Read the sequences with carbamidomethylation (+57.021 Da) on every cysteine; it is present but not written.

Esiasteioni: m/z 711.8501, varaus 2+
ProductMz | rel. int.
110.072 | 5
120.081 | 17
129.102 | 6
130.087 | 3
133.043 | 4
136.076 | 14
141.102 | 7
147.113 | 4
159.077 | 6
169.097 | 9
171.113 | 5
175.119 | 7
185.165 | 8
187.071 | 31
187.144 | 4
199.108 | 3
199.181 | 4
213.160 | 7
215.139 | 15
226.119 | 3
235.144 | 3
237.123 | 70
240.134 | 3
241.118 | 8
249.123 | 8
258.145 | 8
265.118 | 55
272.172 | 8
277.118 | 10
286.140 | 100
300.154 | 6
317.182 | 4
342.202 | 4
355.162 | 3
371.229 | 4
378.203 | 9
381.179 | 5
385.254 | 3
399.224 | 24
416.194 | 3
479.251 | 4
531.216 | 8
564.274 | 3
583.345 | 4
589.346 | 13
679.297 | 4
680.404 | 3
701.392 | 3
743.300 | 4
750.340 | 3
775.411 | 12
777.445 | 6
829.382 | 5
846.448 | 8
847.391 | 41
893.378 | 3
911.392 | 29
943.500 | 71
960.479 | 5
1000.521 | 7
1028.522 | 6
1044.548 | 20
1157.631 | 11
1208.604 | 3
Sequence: DAVLIPAGW(+3.99)DSM(+15.99)K
Probability correct: 85%
Lower-ranked matches: none of these (confidence 15%)
Elemental formula: C62H99N15O21S
Monoisotopic mass: 1421.6861 Da
Precursor mass error: -0.3 ppm
Intensity explained: 40%
Cleavages seen: 7 of 12
Peak identities:
* 129.102 = y1-H2O
* 130.087 = y1-NH3
* 147.113 = y1
* 159.077 = a2
* 187.071 = b2
* 226.119 = int PAG
* 258.145 = a3
* 277.118 = y2-NH3
* 286.140 = b3
* 317.182 = y3-CH4SO
* 371.229 = a4
* 381.179 = y3
* 399.224 = b4
* 416.194 = int PAGW(+3.99)
* 531.216 = int PAGW(+3.99)D
* 680.404 = b7
* 743.300 = y6
* 750.340 = y7-CH4SO
* 847.391 = y8-CH4SO
* 893.378 = y8-H2O
* 911.392 = y8
* 960.479 = y9-CH4SO

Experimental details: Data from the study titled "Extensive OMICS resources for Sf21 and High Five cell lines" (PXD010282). The study's record names Spodoptera frugiperda and Trichoplusia ni. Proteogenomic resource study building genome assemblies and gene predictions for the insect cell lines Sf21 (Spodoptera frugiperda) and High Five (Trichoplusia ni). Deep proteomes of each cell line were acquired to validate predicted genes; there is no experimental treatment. The sample: strain: Sf21; material: cells; extract: tryptic peptides, high pH reversed-phase prefractionated; method: MaxQuant Andromeda peak list, HCD FTMS. Enzyme used for proteolysis: trypsin. The peak lists were processed by MaxQuant, which moves fragments of known charge to their 1+ m/z.